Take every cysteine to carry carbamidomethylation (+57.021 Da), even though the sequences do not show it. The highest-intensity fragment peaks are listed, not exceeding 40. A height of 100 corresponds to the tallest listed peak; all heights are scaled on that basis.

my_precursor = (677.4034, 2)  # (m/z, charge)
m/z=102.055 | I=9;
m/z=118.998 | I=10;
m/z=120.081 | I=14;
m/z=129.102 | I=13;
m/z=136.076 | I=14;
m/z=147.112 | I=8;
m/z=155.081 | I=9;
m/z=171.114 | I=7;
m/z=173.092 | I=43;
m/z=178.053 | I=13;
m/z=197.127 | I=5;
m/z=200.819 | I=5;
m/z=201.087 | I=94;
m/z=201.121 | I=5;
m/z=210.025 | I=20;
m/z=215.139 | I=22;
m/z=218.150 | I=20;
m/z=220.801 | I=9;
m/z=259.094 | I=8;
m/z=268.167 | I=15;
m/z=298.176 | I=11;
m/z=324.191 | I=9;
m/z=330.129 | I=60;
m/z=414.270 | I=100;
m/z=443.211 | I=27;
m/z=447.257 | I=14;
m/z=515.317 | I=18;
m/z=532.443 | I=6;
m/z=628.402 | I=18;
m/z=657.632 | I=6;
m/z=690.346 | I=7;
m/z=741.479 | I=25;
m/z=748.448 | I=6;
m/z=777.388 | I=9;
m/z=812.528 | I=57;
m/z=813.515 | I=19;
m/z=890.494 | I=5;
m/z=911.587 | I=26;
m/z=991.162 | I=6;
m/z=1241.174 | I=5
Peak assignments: y1 = 147.112, y2 = 218.150, y4 = 414.270, y5 = 515.317, y6 = 628.402, y7 = 741.479, y8 = 812.528, y9 = 911.587, b2 = 201.087, b3 = 330.129, b4 = 443.211, y1-H2O = 129.102, y2-NH3 = 201.121, a2 = 173.092, VA internal = 171.114, PV internal = 197.127, LT internal = 215.139, EE internal = 259.094, PVA internal = 268.167, TPV internal = 298.176, Imm-E = 102.055
Sequences that fit:
  AEELVALLTPVAK	0.99
Modifications: none | Mass error: +0.5 ppm | Explained intensity: 76% | Cleavages seen: 10 of 12 | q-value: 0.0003

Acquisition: The digestion used trypsin. Measurements were performed with Orbitrap Fusion as the instrument. Note that fragments of known charge are reported as if singly charged.